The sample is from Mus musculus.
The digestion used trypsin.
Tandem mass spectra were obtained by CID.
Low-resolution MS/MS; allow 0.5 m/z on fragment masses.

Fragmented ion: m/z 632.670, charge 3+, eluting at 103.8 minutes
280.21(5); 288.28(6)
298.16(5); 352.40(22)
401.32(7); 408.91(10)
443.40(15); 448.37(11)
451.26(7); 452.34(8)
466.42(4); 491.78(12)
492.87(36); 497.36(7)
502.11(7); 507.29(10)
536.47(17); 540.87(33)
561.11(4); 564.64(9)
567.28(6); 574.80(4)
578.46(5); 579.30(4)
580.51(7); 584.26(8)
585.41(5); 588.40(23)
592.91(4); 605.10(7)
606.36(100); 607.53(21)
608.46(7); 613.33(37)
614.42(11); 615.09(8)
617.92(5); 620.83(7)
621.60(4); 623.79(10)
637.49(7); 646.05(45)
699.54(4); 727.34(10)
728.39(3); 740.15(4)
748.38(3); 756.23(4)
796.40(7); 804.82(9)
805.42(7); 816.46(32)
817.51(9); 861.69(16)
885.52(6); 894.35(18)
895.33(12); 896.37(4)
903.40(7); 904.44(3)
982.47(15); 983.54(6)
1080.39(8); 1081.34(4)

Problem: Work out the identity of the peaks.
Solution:
606.36  b3
646.05  y11^2
613.33  y5
492.87  b7-H2O^2
540.87  y9^2
816.46  b5
588.40  y10-H2O^2 or b3-H2O
352.40  b4^2
607.53  b3 isotope
894.35  y7
536.47  b8-H3PO4^2
861.69  b13^2
982.47  y9-H3PO4
491.78  y9-H3PO4^2
895.33  y7 isotope
614.42  y5 isotope
507.29  b2
408.91  b5^2
727.34  y6
817.51  b5 isotope
804.82  b12^2
452.34  b6^2
1080.39  y9
497.36  y8^2
903.40  b6
401.32  y3
288.28  y2
983.54  y9-H3PO4 isotope
885.52  b6-H2O
699.54  b11-H3PO4^2
1081.34  y9 isotope
748.38  b11^2
728.39  y6 isotope
904.44  b6 isotope

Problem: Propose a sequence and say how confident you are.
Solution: [+304.2071]-MAVPISVS[+79.9663]NPDLLR
Estimated confidence: firm